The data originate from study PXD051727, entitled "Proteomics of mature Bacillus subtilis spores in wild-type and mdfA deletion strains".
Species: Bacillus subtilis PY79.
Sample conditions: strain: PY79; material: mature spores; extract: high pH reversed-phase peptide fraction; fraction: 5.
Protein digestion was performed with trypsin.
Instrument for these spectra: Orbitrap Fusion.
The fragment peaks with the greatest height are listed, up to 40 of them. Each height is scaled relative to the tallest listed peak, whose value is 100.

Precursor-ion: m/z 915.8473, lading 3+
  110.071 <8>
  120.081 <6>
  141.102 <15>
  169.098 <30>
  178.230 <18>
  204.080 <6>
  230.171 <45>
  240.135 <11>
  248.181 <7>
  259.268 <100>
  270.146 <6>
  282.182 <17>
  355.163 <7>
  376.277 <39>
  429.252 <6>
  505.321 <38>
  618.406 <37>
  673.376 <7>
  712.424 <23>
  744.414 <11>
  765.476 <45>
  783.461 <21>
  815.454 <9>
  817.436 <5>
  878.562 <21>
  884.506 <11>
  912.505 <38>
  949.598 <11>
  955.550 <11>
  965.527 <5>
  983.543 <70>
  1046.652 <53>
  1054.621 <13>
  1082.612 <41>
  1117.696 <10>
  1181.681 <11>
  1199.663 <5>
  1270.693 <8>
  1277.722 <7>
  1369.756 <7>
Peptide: SSIPAADK(tmt)AEAVVC(cam)APALFLEK(tmt)
Confidence in the match: 0.99
Other contenders: none found
Monoisotopic mass: 2744.5188 Da | Explained intensity: 51% | Bond coverage: 12 of 21 | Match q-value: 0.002 | Protein: Triosephosphate isomerase (tpiA, P27876) | Residues: 28-49 | Observed mass: 2744.520 Da | Order not shown by the fragments: S1-E10
Fragment assignments:
ion	m/z
F immonium	120.081
intact tag	230.171
int. PAA	240.135
b3-H2O	270.146
int. IPA	282.182
int. PAAD	355.163
y1	376.277
int. PALF	429.252
y2	505.321
y3	618.406
int. DK(tmt)AE	673.376
int. PAADK(tmt)	712.424
y4	765.476
int. PAADK(tmt)A	783.461
y5	878.562
y6	949.598
y7	1046.652
y8	1117.696
b10	1199.663
b11	1270.693
y9	1277.722
b12	1369.756